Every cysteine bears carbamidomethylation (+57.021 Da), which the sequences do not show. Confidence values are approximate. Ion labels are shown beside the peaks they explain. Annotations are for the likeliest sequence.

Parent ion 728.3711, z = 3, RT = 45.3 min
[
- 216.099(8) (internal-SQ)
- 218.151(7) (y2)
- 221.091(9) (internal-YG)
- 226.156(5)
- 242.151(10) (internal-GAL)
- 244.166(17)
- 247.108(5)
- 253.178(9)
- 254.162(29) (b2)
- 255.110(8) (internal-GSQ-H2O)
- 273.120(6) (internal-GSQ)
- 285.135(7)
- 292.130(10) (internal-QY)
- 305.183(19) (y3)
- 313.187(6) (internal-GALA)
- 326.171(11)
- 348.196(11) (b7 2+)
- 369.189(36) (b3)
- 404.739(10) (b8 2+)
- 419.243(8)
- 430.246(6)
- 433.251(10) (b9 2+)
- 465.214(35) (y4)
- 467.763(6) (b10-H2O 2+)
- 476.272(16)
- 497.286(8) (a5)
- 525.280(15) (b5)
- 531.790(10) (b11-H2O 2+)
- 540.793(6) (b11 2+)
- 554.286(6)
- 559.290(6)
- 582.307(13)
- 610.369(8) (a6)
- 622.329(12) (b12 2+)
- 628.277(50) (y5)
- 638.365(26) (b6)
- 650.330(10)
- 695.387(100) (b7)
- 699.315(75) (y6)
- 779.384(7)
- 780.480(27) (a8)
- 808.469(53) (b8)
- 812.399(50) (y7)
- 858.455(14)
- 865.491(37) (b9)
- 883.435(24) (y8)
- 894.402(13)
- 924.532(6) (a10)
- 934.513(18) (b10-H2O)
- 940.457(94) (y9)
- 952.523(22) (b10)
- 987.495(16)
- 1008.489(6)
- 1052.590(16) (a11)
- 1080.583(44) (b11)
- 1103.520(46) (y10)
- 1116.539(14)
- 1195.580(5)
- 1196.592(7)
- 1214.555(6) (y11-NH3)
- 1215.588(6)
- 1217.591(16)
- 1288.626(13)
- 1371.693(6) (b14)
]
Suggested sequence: RPDGVLGIGSQYGALAYCSAK
Posterior probability: 0.99
Also possible: none close
Modifications: only the fixed ones | Calculated monoisotopic mass: 2182.0841 Da | Matched intensity: 81% | Bond coverage: 17 of 20 | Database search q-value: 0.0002 | Precursor neutral mass: 2182.091 Da | Order taken from the database: R1-P2, G4-V5, A20-K21

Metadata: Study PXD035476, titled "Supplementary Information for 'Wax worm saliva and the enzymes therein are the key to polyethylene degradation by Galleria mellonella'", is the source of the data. Sample source (organism): Galleria mellonella. The sample: material: saliva; time: larva; medium: beeswax. Digest: trypsin. What were the spectra measured on? Q Exactive HF.